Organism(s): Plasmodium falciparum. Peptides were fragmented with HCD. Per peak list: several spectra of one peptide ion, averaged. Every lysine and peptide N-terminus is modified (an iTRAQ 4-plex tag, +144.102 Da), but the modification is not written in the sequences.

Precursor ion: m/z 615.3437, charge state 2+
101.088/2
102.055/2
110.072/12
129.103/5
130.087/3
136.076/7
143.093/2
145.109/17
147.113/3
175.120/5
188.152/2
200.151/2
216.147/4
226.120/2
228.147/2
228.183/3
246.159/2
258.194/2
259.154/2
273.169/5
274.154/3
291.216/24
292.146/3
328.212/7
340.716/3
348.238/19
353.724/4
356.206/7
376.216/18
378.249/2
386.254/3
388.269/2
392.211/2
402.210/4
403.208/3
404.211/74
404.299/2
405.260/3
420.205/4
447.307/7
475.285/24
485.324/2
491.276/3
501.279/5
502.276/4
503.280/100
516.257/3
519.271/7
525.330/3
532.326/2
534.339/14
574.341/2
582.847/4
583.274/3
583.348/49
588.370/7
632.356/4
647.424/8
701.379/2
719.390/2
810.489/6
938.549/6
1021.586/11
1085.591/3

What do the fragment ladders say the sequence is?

At charge 2+, a precursor m/z of 615.3437 gives a neutral mass of 1228.673 Da.

With water plus a proton (19.018) as the starting point, the y ladder from the C-terminus reads:
y1 291.216: +272.198 = K(+144.10)
y2 348.238: +57.022 = G
y3 447.307: +99.069 = V
y4 534.339: +87.032 = S
y5 647.424: +113.085 = L/I
y6 810.489: +163.065 = Y
y ion 938.549: +128.060 = a mass that would fit Q, or A + G
Intact peptide (MH+) less the final y ion: 291.13 = M(+15.99) with the terminal +144.10

In the b series, reading runs from the N-terminus and begins at a proton (1.007):
b1 292.146: +291.139 = M(+15.99) with the terminal +144.10
b ion 420.205: +128.059 = a mass that would fit Q, or A + G
b ion 583.274: +163.069 = Y

These steps get as far as M[Oxidation]<gap 128.059>YLSVGK, leaving the gaps open. Any L could be I.

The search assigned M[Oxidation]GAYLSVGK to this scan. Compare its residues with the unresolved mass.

GA accounts for the 128.059 gap (calc. 128.059).
Peptide mass: 1228.673 Da (calculated).

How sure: 99%
Fragment assignments:
583.348  prec-CH4SO^2
291.216  y1
348.238  y2
145.109  tag ion
534.339  y4
647.424  y5
519.271  b4-CH4SO
447.307  y3
356.206  b3-CH4SO
136.076  imm(Y)
938.549  y8
810.489  y6
420.205  b3
632.356  b5-CH4SO
583.274  b4
292.146  b1
719.390  b6-CH4SO
392.211  a3